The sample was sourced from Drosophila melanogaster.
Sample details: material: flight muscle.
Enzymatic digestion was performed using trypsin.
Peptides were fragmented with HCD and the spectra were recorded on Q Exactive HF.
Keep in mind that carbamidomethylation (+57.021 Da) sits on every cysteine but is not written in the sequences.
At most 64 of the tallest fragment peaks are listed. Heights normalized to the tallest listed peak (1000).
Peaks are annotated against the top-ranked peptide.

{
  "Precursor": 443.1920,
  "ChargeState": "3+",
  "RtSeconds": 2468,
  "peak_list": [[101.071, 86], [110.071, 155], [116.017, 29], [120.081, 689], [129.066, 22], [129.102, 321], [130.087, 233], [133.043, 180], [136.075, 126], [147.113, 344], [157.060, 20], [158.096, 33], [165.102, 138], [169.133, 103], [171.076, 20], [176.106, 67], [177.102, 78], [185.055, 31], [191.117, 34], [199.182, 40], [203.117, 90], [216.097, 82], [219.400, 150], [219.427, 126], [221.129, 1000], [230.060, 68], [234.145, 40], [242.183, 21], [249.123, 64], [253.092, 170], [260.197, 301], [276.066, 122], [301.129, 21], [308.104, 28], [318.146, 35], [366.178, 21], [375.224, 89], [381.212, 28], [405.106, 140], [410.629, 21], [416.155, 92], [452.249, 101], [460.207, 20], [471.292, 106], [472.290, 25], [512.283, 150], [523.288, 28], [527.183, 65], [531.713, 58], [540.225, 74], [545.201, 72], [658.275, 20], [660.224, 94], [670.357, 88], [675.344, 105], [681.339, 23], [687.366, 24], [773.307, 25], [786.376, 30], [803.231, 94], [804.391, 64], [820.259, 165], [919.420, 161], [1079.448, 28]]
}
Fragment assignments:
a2+	221.129
immonium F	120.081
y1+	147.113
y1-H2O+	129.102
y2+	260.197
y1-NH3+	130.087
immonium C(cam)	133.043
internal HD	253.092
y7+	919.420
immonium H	110.071
y4+	512.283
internal CDE	405.106
immonium Y	136.075
internal CD	276.066
y5+	675.344
internal YHD	416.155
y3+	375.224
y8++	540.225
internal DEYH	545.201
b2+	249.123
y6+	804.391
y8-NH3++	531.713
y6-H2O+	786.376
y8+	1079.448
internal FC	308.104
internal YH	301.129
internal HDL	366.178
y7++	460.207
Assignment: TFCDEYHDLK
Match probability: 0.99
Lower-ranked matches: n/a
PTMs: only the fixed ones | Calculated mass: 1326.5551 Da | Error: -0.7 ppm | Bonds covered: 8 of 9 | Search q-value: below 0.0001 | Organism: Drosophila melanogaster | Precursor neutral mass: 1326.554 Da | Order not shown by the fragments: T1-F2